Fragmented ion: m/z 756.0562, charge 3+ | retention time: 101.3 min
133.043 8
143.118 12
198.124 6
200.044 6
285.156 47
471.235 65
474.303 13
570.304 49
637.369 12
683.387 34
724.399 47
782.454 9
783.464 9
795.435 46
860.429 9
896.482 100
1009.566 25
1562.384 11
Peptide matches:
  [Carbamidomethyl]-LNWVIVEGEC[Carbamidomethyl]LTASYVVTR | 0.70
  another sequence or form | 0.30
Measured neutral mass: 2265.147 Da
Annotation: 474.303 -> y4, 637.369 -> y5, 724.399 -> y6, 795.435 -> y7, 896.482 -> y8, 1009.566 -> y9, 285.156 -> b2, 471.235 -> b3, 570.304 -> b4, 683.387 -> b5, 782.454 -> b6, 143.118 -> a1, 133.043 -> imm C(cam), 783.464 -> b6 isotope

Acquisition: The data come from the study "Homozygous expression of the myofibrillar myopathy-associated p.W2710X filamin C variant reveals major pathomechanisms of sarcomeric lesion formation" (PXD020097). The sample derives from Mus musculus. Sample conditions: material: soleus muscle fiber sarcoplasm, laser-microdissected; extract: tryptic digest. Peptides were generated by digestion with trypsin. Acquisition instrument: Q Exactive.